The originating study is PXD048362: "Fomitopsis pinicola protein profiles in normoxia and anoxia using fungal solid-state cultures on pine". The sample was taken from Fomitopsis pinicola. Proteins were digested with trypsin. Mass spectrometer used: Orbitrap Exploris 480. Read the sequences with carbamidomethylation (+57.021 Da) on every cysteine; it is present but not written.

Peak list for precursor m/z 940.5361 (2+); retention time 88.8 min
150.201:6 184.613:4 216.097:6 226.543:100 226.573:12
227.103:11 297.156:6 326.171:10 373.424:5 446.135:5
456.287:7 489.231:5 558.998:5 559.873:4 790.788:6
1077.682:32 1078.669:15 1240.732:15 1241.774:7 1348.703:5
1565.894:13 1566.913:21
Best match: QSVPEVYPQVLALPIAR
Match probability: 0.90
Mods: none
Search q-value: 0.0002
Precursor neutral mass: 1879.058 Da
Stretches of unproven order: Q1-S2, P4-V6, P8-L13, P14-R17
Ions assigned: 216.097 -> b2, 297.156 -> b3-H2O, 326.171 -> internal-VPE, 456.287 -> y4, 489.231 -> internal-PEVY, 1077.682 -> y10, 1240.732 -> y11, 1565.894 -> y14